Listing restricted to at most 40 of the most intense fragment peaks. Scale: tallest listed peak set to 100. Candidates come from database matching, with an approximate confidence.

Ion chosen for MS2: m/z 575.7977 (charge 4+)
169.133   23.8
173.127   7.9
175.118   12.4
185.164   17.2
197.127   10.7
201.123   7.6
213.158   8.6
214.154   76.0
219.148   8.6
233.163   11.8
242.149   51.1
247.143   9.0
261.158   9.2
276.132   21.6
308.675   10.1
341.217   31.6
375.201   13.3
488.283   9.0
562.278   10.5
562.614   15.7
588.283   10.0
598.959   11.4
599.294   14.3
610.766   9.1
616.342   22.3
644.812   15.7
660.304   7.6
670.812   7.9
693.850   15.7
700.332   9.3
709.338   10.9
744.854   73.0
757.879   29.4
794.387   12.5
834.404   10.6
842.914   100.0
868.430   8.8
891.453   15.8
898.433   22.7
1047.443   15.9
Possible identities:
1. (cam)-ALVFQPVAELKDQTDFEHR - 65%
2. none of these - 35%
Neutral mass: 2299.162 Da
Peaks accounted for:
175.118 y1
588.283 y4
1047.443 y8
644.812 y10^2
709.338 y11^2
744.854 y12^2
794.387 y13^2
842.914 y14^2
562.278 y14^3
242.149 b2
341.217 b3
488.283 b4
616.342 b5
700.332 y11-H2O^2
834.404 y14-NH3^2
898.433 y15-NH3^2
214.154 a2
169.133 internal PV-CO
185.164 internal LV-CO
197.127 internal PV
213.158 internal LV
219.148 internal VF-CO
247.143 internal VF
276.132 internal FQ
375.201 internal VFQ
562.614 y14^3 M+1

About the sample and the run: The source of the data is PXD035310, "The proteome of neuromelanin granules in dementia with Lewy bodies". The sample is from Homo sapiens. Cleaved with trypsin. The instrument was Orbitrap Fusion Lumos, and the fragmentation method was HCD.